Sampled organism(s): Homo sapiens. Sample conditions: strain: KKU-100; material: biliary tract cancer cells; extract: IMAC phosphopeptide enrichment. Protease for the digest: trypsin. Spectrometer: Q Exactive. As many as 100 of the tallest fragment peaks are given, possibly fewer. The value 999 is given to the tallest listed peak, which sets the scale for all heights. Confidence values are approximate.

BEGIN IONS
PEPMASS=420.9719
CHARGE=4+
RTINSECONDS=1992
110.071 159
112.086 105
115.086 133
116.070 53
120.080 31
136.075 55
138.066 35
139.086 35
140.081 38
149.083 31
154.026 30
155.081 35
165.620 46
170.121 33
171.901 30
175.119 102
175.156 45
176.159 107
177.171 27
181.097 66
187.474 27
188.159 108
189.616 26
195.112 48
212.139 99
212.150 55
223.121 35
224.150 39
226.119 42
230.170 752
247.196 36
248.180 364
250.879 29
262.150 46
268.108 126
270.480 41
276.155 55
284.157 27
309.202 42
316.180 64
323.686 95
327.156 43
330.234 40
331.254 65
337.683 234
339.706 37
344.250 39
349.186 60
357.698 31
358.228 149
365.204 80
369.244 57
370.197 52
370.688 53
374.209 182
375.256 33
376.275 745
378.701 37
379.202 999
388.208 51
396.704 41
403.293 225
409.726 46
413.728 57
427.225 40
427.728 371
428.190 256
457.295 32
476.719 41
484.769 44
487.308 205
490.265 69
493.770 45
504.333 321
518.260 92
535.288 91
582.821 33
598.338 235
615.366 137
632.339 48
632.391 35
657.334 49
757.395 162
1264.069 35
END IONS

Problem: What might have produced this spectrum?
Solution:
* [TMT6plex]-QC[Carbamidomethyl]RT[Phospho]PPQQK[TMT6plex]	99%

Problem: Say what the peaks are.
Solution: 112.09 -> immonium R-17; 195.11 -> internal PP; 226.12 -> internal PQ; 230.17 -> tag ion; 330.23 -> a1; 337.68 -> b3^2; 358.23 -> b1; 376.28 -> y1; 379.20 -> b4-98^2; 427.73 -> b5-98^2; 428.19 -> b4^2; 476.72 -> b5^2; 487.31 -> y2-17; 490.27 -> a2; 504.33 -> y2; 518.26 -> b2; 615.37 -> y3-17; 632.39 -> y3; 657.33 -> b3-17; 757.40 -> b4-98

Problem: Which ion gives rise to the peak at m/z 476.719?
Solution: That peak, m/z 476.719, is b5^2: the first 5 residues (QCRTP), charge 2+.

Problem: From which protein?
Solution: DENN domain-containing protein 5B (DENND5B, Q6ZUT9), residues 1059 to 1067.